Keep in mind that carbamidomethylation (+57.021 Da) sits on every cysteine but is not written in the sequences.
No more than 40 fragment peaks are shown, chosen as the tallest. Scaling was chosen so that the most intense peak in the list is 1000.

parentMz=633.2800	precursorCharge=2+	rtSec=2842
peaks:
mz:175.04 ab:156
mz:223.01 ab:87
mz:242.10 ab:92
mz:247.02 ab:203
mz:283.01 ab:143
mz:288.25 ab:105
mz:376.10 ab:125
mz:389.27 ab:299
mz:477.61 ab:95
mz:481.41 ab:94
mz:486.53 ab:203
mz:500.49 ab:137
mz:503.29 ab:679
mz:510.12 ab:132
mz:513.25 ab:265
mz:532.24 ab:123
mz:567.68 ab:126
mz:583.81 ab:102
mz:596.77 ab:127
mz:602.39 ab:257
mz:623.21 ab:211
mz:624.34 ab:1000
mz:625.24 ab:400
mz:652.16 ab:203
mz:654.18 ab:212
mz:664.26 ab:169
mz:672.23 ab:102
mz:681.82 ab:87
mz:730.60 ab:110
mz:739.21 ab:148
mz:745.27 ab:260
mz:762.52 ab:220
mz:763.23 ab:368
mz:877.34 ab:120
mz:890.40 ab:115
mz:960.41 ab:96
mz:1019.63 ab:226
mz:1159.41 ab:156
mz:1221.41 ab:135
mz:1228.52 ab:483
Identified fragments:
y1: 175.04
y2: 288.25
y3: 389.27
y4: 503.29
y5: 602.39
y6: 762.52
y7: 890.40
y8: 1019.63
b2: 247.02
b3: 376.10
b5: 664.26
b6: 763.23
b7: 877.34
b6-H2O: 745.27
b8-H2O: 960.41
precursor-H2O(2+): 624.34
Assignment: MDEQCVNTIR
Confidence: 99%
Calculated monoisotopic mass: 1264.5540 Da | Bond coverage: 8 of 9 | Organism: Desulfonema magnum | Observed mass: 1264.545 Da | Order not shown by the fragments: M1-D2

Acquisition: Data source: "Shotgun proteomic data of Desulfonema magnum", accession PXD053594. The sample was prepared from Desulfonema magnum str. Montpellier. Recorded for this sample: material: cells; medium: butyrate; extract: whole-cell lysate, in-solution tryptic digest (shotgun). For digestion, trypsin was used. The mass spectrometer was Bruker Daltonics amaZon series. The fragment scans are low resolution (about ±0.5 m/z).